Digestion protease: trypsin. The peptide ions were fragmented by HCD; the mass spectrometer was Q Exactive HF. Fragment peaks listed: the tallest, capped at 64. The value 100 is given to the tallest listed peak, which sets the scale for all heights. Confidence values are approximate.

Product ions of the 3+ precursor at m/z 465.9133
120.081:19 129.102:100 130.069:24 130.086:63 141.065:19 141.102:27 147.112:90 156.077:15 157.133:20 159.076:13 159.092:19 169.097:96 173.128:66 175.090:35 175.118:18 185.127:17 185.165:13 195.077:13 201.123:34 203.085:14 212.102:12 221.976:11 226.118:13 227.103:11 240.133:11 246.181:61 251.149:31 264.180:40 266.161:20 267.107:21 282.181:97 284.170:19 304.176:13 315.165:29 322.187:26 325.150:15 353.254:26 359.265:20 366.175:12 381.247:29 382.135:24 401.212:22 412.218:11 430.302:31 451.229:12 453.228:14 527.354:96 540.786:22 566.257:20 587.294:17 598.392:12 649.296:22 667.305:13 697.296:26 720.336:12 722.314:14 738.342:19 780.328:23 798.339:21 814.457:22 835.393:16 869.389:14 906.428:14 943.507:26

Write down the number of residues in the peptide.
Residues: 13.

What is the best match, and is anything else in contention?
MALHEDTAPALVK (firm, 99%)

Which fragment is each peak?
{"y1-H2O": 129.102, "y1-NH3": 130.086, "y1": 147.112, "a2": 175.090, "b2": 203.085, "internal APA": 240.133, "y2": 246.181, "y5^2": 264.180, "internal PAL": 282.181, "internal ALH": 322.187, "y3": 359.265, "internal PALV": 381.247, "internal HED": 382.135, "y4": 430.302, "internal ALHE": 451.229, "b4": 453.228, "y5": 527.354, "y10^2": 540.786, "y6": 598.392, "b6": 697.296, "b7-H2O": 780.328, "b7": 798.339, "b8": 869.389, "y9": 943.507}

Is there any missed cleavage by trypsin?
None were missed.

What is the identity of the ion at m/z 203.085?
The identity of the m/z 203.085 peak is b2: the first 2 residues (MA), charge 1+.

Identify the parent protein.
SH3 domain-containing protein 21 (Sh3d21, Q7TSG5), residues 311 to 323.

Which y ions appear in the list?
y1, y2, y3, y4, y5, y6, y9 and y10.